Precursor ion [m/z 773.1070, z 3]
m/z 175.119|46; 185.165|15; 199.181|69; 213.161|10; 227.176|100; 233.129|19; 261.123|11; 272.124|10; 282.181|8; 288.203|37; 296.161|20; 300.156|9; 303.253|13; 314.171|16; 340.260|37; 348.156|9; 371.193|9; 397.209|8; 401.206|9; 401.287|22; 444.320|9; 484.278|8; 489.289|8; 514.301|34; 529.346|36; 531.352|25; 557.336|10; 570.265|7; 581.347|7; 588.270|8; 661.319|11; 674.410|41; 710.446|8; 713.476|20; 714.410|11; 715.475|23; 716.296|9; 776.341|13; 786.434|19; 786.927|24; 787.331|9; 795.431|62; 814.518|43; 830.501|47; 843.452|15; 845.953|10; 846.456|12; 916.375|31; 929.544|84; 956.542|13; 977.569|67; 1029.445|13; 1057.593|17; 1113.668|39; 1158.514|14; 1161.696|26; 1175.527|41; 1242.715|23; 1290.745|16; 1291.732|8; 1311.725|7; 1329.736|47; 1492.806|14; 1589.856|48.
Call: LLIVSTTPYSEK(prop)DTK(prop)QILR
Confidence: 90%
Other candidates: none in contention
Mods: propionylation on K12 and propionylation on K15
Chemical formula: C105H177N25O33
Explained intensity: 64%
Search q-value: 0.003
Source protein: RuvB-like 2 (RUVBL2, Q9Y230)
Order not shown by the fragments: V4-T6
Peak labels:
- 175.119: y1
- 185.165: int IV-CO
- 199.181: a2
- 213.161: int IV
- 227.176: b2
- 233.129: int PY-CO
- 261.123: int PY
- 288.203: y2
- 296.161: int EK(prop)-H2O
- 300.156: int K(prop)D
- 314.171: int EK(prop)
- 340.260: b3
- 348.156: int PYS
- 401.206: int SEK(prop)
- 401.287: y3
- 529.346: y4
- 557.336: y8²⁺
- 661.319: int PYSEK(prop)
- 710.446: b7-H2O
- 713.476: y5
- 786.434: y12-H2O²⁺
- 786.927: y12-NH3²⁺
- 795.431: y12²⁺
- 814.518: y6
- 845.953: y13²⁺
- 846.456: y13²⁺ isotope
- 929.544: y7
- 1057.593: b10-H2O
- 1113.668: y8
- 1242.715: y9
- 1311.725: y10-H2O
- 1329.736: y10
- 1492.806: y11
- 1589.856: y12

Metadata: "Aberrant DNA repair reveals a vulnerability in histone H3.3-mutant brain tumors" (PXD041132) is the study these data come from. The sample was prepared from Homo sapiens. Sample details: strain: U2OS; material: cells (histone gel bands from total extract). Digestion was done with trypsin. MS2 spectra: HCD, acquired on Q Exactive HF.